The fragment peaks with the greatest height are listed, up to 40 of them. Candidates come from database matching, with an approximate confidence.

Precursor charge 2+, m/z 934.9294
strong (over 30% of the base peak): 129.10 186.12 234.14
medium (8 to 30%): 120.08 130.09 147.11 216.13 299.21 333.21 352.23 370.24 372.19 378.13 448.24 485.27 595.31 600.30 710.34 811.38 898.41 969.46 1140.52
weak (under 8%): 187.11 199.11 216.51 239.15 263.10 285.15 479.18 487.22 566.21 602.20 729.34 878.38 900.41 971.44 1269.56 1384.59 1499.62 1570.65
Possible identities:
1. IGKADDEGNASTDFDVSK	99%
Modified residues: none
Elemental formula: C77H121N21O33
Calculated mass: 1867.8436 Da
Intensity explained: 92%
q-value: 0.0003
Source protein: Large ribosomal subunit protein uL3 (AA0117_g3073, A0A177D6A5)
Location: 286-303
Interpreted peaks:
147.11	y1 +K
234.14	y2 +S
333.21	y3 +V
448.24	y4 +D
595.31	y5 +F
710.34	y6 +D
811.38	y7 +T
898.41	y8 +S
969.46	y9 +A
1140.52	y11 +GN
1269.56	y12 +E
1384.59	y13 +D
1499.62	y14 +D
1570.65	y15 +A
878.38	y17^2+ +GK
299.21	b3 +IGK
370.24	b4 +A
485.27	b5 +D
600.30	b6 +D
729.34	b7 +E
900.41	b9 +GN
971.44	b10 +A
129.10	y1-18
130.09	y1-17
216.13	y2-18
352.23	b4-18
186.12	int. GK
187.11	int. VS
263.10	int. DF
378.13	int. DFD
479.18	int. TDFD
120.08	Imm-F

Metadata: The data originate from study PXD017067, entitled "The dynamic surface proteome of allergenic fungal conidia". Sample conditions: organism: Alternaria alternata; material: resting conidia. The digestion used trypsin. Data were collected on Q Exactive.